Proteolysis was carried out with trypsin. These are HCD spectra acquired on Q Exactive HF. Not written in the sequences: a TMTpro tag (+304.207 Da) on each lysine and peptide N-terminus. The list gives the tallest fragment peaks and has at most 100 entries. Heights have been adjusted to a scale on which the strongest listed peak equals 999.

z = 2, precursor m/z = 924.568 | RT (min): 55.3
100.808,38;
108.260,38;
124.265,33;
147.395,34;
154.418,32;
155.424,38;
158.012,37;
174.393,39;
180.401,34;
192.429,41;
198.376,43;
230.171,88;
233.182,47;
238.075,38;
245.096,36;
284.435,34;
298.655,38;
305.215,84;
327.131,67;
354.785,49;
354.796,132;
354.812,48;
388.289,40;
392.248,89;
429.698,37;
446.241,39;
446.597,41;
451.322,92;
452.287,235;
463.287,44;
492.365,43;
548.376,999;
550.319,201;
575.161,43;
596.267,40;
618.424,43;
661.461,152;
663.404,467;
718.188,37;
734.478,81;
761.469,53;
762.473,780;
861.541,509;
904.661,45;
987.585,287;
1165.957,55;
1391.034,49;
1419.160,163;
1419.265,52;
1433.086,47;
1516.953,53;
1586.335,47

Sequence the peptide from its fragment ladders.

Taking the precursor at m/z 924.568 with its charge of 2+, we get a neutral mass of 1847.121 Da.

Start at 19.018 (water plus a proton) and follow the y series from the C-terminus:
y1 451.322: +432.304 = K(+304.21)
y2 548.376: +97.054 = P
y3 661.461: +113.085 = L/I
y? 987.585: +326.124 = possibly Y + Y
Gap from the last y ion to MH+: 860.54 = a gap, not read here

From the N-terminus, the b series, with one proton (1.007) as its origin:
b1 392.248: +391.241 = S with the terminal +304.21
b2 463.287: +71.039 = A
b3 550.319: +87.032 = S
b4 663.404: +113.085 = L/I
b5 762.473: +99.069 = V
b6 861.541: +99.068 = V

Combined: SASLVV[326.124]LPK. These steps give only the mass of each gap. Any L could be I.

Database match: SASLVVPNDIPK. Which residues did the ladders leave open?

PND weighs 326.123, for the gap of 326.124.
Its calculated mass is 1847.101 Da, and the precursor gives 1847.121.

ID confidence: very strong
Assigned peaks: {"305.22": "whole tag", "327.13": "int. PND", "392.25": "b1", "451.32": "y1", "463.29": "b2", "548.38": "y2", "550.32": "b3", "661.46": "y3", "663.40": "b4", "734.48": "a5", "762.47": "b5", "861.54": "b6", "987.59": "y6"}